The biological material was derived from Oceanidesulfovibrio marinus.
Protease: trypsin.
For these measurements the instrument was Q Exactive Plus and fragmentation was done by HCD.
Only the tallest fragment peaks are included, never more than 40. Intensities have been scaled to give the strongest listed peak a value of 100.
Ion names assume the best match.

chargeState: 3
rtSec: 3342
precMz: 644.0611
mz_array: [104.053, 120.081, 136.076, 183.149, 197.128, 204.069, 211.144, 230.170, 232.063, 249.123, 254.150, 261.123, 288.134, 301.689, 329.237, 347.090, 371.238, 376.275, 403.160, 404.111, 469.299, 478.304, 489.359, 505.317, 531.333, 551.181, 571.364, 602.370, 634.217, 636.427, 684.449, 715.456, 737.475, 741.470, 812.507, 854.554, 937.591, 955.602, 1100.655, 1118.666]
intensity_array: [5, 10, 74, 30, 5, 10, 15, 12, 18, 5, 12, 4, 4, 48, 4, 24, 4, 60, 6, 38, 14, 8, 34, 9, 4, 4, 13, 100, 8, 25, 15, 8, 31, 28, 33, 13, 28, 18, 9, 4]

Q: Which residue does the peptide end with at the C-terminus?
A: Lysine (K).

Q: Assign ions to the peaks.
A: 376.28 = y1 +K(tmt), 505.32 = y2 +E, 602.37 = y3 +P, 301.69 = y3++, 715.46 = y4 +L, 812.51 = y5 +P, 329.24 = b1 +(tmt)-V, 571.36 = b3 +LE, 684.45 = b4 +L, 741.47 = b5 +G, 854.55 = b6 +L, 955.60 = b7 +T, 1118.67 = b8 +Y, 937.59 = b7-H2O, 1100.66 = b8-H2O, 183.15 = PL-CO internal, 211.14 = PL internal, 261.12 = YP internal, 136.08 = Imm-Y, 230.17 = whole tag

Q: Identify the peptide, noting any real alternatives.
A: (tmt)-VLELGLTYPLPEK(tmt)
Assignment confidence: near certain, 99%

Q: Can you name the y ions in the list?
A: y1, y2, y3, y4 and y5.

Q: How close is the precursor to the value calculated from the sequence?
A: The error is +1.2 ppm, given a calculated m/z of 644.0604.

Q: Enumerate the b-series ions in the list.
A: b1, b3, b4, b5, b6, b7 and b8.